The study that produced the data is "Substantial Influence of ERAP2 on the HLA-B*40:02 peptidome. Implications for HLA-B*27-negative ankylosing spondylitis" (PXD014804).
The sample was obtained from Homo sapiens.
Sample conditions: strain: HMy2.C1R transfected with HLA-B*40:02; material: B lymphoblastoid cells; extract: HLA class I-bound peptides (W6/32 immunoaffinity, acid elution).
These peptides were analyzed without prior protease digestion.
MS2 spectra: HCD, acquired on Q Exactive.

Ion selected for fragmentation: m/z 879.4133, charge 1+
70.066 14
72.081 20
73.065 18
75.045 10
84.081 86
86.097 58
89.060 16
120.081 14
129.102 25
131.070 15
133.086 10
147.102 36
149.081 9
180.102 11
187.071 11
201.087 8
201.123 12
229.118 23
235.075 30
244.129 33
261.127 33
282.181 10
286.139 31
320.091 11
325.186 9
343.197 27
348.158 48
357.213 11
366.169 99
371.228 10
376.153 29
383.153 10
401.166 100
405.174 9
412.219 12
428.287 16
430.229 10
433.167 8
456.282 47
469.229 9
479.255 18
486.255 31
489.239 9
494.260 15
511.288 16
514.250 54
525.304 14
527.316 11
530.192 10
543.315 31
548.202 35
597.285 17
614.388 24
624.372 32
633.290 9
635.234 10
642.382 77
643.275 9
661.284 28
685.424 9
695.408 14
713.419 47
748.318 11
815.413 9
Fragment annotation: 366.169 = y3 | 479.255 = y4 | 286.139 = b3 | 401.166 = b4 | 514.250 = b5 | 661.284 = b6 | 748.318 = b7 | 201.123 = y2-H2O | 348.158 = y3-H2O | 383.153 = b4-H2O | 597.285 = b6-CH4SO | 643.275 = b6-H2O | 486.255 = a5 | 633.290 = a6 | 815.413 = prec-CH4SO | 376.153 = int DIM[Oxidation] | 489.239 = int IDIM[Oxidation] | 86.097 = L/I immonium
Best match: GDIDIM[Oxidation]SL
Probability: 0.95
Mods: oxidation on M6; Elemental formula: C36H62N8O15S; Calculated monoisotopic mass: 878.4055 Da; Error: +0.6 ppm; Share of listed intensity explained: 38%; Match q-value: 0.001; From protein: Allograft inflammatory factor 1 (AIF1, P55008); Location: 63-70; Species: Homo sapiens; Precursor neutral mass: 878.406 Da; Stretches of unproven order: G1-I3